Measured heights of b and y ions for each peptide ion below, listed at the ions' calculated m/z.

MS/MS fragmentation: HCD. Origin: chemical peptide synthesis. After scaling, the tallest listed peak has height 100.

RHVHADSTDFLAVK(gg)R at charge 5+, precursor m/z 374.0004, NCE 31
175.119: 25 y1+
239.458: 6 b6+++
258.666: 8 y3++
265.651: 34 b4++
294.185: 11 y4++
301.169: 15 b5++
350.727: 5 y5++
358.683: 95 b6++
393.236: 27 b3+
402.199: 29 b7++
417.257: 49 y2+
452.723: 7 b8++
510.236: 100 b9++
516.325: 47 y3+
530.295: 21 b4+
583.771: 3 b10++
587.362: 77 y4+
601.332: 9 b5+
700.446: 14 y5+
716.359: 9 b6+
803.391: 2 b7+
1019.465: 11 b9+

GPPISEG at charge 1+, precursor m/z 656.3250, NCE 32
155.081: 68 b2+
252.134: 100 b3+
292.114: 6 y3+
365.218: 21 b4+
452.250: 21 b5+
502.251: 21 y5+
581.293: 12 b6+
599.304: 20 y6+

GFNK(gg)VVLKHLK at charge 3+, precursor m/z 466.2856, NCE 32
147.113: 26 y1+
205.097: 33 b2+
260.197: 28 y2+
263.179: 3 y4++
281.143: 5 b4++
319.140: 6 b3+
319.721: 9 y5++
369.255: 11 y6++
397.256: 60 y3+
418.789: 10 y7++
525.351: 38 y4+
539.858: 54 y8++
561.278: 17 b4+
596.880: 100 y9++
638.435: 73 y5+
660.346: 14 b5+
670.414: 13 y10++
737.503: 77 y6+
836.572: 65 y7+
1078.709: 2 y8+

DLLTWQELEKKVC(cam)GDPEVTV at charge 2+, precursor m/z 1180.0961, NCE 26
229.118: 5 b2+
342.202: 10 b3+
443.250: 15 b4+
544.298: 100 y5+
876.377: 10 y8+
886.430: 10 b7+
908.451: 35 b15++
958.975: 10 y16++
1009.499: 15 y17++
1021.499: 30 b17++
1066.041: 5 y18++
1071.033: 65 b18++
1103.540: 10 y10+
1121.557: 25 b19++
1122.583: 10 y19++
1128.557: 10 b9+
1231.635: 10 y11+

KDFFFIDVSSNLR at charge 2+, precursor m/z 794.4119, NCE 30
175.119: 28 y1+
244.129: 35 b2+
391.198: 48 b3+
489.278: 17 y4+
538.266: 19 b4+
576.310: 28 y5+
675.378: 43 y6+
685.334: 17 b5+
790.405: 100 y7+
798.419: 17 b6+
903.489: 82 y8+
1050.558: 80 y9+
1197.626: 53 y10+
1344.695: 47 y11+
1459.722: 32 y12+